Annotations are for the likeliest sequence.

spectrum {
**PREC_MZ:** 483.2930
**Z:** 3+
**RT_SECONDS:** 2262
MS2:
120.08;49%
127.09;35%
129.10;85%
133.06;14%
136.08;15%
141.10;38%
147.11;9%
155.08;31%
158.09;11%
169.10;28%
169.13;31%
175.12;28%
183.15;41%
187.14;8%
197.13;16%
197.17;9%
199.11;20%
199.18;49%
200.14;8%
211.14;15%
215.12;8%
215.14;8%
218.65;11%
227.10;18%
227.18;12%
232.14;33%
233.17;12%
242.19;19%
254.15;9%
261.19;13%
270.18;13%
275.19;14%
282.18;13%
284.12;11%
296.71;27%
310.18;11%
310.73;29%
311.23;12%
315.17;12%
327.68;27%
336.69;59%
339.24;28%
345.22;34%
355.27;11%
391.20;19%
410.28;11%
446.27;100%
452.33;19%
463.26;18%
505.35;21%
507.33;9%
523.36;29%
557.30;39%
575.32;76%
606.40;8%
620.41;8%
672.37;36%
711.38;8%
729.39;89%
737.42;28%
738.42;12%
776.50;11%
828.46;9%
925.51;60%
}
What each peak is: 127.09 int. GP-CO | 141.10 a2+ | 155.08 int. GP | 158.09 y1-NH3+ | 169.10 b2+ | 175.12 y1+ | 183.15 int. PI-CO | 187.14 int. TL-CO | 197.13 b4-NH3++ | 199.11 int. PE-CO | 211.14 int. PI | 215.12 y2-NH3+ | 215.14 int. TL | 227.10 int. PE | 232.14 y2+ | 242.19 int. IK | 254.15 int. PVG | 282.18 b3+ | 284.12 int. GPE | 327.68 y6-H2O++ | 336.69 y6++ | 339.24 int. PIK | 345.22 y3+ | 355.27 int. IKI | 410.28 b4+ | 446.27 y4+ | 452.33 int. PIKI | 463.26 y9++ | 505.35 b5-H2O+ | 523.36 b5+ | 557.30 y5-H2O+ | 575.32 y5+ | 620.41 b6+ | 672.37 y6+ | 711.38 y7-H2O+ | 729.39 y7+ | 776.50 b8+ | 828.46 y8+ | 925.51 y9+
ID: APIKIPVGPETLGR (prob. 0.99)
Cleavages seen: 12 of 13
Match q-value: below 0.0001
From protein: ATP synthase F(1) complex catalytic subunit beta, mitochondrial (Atp5f1b, P56480)
Location: 130-143
Organism: Mus musculus
Observed mass: 1446.857 Da
Cleavage: one end was not made by the enzyme
Residues the ladder does not order: A1-P2

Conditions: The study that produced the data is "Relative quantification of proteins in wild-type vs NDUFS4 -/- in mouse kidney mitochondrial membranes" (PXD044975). Sample organism: Mus musculus. Sample details: material: kidney mitochondrial membranes; genotype: wild type; health: healthy; time: age 4-5 weeks. Enzyme used for proteolysis: trypsin. Acquisition details: instrument Q Exactive HF, fragmentation HCD.